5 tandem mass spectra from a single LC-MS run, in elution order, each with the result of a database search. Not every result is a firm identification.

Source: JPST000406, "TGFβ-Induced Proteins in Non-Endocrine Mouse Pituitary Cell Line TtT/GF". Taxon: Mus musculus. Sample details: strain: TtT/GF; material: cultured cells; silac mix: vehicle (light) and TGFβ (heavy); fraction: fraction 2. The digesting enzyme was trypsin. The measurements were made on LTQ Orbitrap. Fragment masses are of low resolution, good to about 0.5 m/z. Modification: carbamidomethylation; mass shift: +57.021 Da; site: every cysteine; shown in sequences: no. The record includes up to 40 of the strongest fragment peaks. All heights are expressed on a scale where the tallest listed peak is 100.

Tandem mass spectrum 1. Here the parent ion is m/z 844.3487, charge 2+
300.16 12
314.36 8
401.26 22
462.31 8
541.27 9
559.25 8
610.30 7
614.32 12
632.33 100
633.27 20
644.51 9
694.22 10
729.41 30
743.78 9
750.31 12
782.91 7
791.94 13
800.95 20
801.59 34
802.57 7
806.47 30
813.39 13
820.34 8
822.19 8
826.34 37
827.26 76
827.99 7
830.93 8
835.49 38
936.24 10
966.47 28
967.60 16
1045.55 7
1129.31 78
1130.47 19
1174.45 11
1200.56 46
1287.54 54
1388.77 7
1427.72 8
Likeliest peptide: SPDTSAYCYETMEK(+6)
Confidence: 99%
Theoretical neutral mass: 1686.6849 Da; Bonds covered: 9 of 13; Neutral mass: 1686.683 Da; Stretches of unproven order: P2-D3, T11-K14
Annotated peaks: [(1129.31, "y8"), (1287.54, "y10"), (1200.56, "y9"), (835.49, "parent-H2O++"), (806.47, "y6"), (966.47, "y7"), (401.26, "b4"), (800.95, "y13++"), (1130.47, "y8 13C"), (967.60, "y7 13C"), (791.94, "y13-H2O++"), (300.16, "b3"), (1174.45, "b10"), (644.51, "y10++"), (541.27, "b6-H2O"), (559.25, "b6"), (1045.55, "b9"), (1388.77, "y11")]

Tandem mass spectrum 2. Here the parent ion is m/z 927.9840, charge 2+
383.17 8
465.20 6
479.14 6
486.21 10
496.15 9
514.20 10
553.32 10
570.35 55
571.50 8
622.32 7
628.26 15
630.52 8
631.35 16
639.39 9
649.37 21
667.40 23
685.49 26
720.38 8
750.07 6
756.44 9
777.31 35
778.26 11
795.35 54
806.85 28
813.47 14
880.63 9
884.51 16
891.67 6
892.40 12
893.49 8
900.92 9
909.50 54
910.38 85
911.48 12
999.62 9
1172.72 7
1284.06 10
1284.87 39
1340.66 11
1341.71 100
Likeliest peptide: EITGIGPSTTTETETIAK(+6)
Confidence: 90%
Theoretical neutral mass: 1853.9565 Da; Bonds covered: 5 of 17; Neutral mass: 1853.953 Da; Stretches of unproven order: E1-I2, G4-I5, P7-T9, T10-K18
Annotated peaks: [(1341.71, "y13"), (1284.87, "y12"), (806.85, "y16++"), (553.32, "b6-H2O"), (486.21, "a5"), (514.20, "b5"), (756.44, "y15++"), (999.62, "y9"), (880.63, "y8-H2O"), (496.15, "b5-H2O"), (383.17, "b4-H2O")]

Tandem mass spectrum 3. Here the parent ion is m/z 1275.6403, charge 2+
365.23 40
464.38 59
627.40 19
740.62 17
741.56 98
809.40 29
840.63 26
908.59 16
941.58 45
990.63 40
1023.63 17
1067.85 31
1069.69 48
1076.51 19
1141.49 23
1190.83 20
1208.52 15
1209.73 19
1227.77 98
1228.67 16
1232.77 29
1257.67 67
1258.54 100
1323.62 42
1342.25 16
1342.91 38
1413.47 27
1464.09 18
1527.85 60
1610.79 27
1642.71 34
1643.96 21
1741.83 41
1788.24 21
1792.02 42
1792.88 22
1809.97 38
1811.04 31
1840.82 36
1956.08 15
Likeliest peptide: GLVEPVDVVDNADGTQTVNYVPSR(+6)
Confidence: 99%
Theoretical neutral mass: 2549.2705 Da; Bonds covered: 16 of 23; Neutral mass: 2549.266 Da; Stretches of unproven order: G1-V3, P5-V6, N11-A12, G14-T15, P22-R24
Annotated peaks: [(741.56, "y6"), (1227.77, "y11"), (1527.85, "y14"), (464.38, "y4"), (1069.69, "y9"), (941.58, "y8"), (1323.62, "b13"), (1792.02, "b18-H2O"), (1741.83, "y16"), (365.23, "y3"), (1809.97, "b18"), (1342.91, "y12"), (1840.82, "y17"), (1642.71, "y15"), (1811.04, "b18 13C"), (809.40, "b8"), (840.63, "y7"), (1141.49, "y21++"), (1190.83, "y22++ or b12-H2O"), (1076.51, "y20++"), (1209.73, "y11-H2O"), (627.40, "y5"), (1023.63, "b10"), (1228.67, "y11 13C"), (908.59, "b9"), (1956.08, "y18"), (1208.52, "b12")]

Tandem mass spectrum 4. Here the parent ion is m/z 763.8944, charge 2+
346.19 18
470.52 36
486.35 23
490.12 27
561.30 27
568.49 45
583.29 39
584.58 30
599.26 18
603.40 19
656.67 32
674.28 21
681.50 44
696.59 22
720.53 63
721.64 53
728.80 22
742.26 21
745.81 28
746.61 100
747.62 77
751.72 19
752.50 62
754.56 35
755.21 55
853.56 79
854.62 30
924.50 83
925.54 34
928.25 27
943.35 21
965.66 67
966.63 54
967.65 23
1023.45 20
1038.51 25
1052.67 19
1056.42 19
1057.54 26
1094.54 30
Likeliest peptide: IGDFGLATALENDGK(+6)
Confidence: 99%
Theoretical neutral mass: 1525.7720 Da; Bonds covered: 7 of 14; Neutral mass: 1525.774 Da; Stretches of unproven order: I1-F4, E11-K15
Annotated peaks: [(924.50, "y9"), (853.56, "y8"), (752.50, "y7"), (755.21, "parent-H2O++"), (568.49, "y5"), (681.50, "y6"), (925.54, "y9 13C"), (1094.54, "y11"), (854.62, "y8 13C"), (490.12, "b5"), (674.28, "b7"), (603.40, "b6")]

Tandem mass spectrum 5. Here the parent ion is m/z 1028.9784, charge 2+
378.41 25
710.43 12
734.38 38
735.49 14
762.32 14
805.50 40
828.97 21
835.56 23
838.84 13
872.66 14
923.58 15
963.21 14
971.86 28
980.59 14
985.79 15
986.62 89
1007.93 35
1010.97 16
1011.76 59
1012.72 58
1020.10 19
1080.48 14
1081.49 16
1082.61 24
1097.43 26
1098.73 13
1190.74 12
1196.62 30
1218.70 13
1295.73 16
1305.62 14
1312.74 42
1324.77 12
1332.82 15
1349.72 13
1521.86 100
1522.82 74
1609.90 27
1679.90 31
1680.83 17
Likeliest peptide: YEGWPEVVEMEGCIPQK(+6)
Confidence: 55%
Neutral mass: 2055.942 Da
Annotated peaks: [(1521.86, "y13"), (1522.82, "y13 13C"), (734.38, "a6"), (1679.90, "b14"), (1196.62, "y10"), (1097.43, "y9"), (378.41, "y3"), (1020.10, "parent-H2O++"), (1680.83, "b14 13C"), (1295.73, "y11"), (1080.48, "y9-NH3"), (762.32, "b6"), (1349.72, "b11")]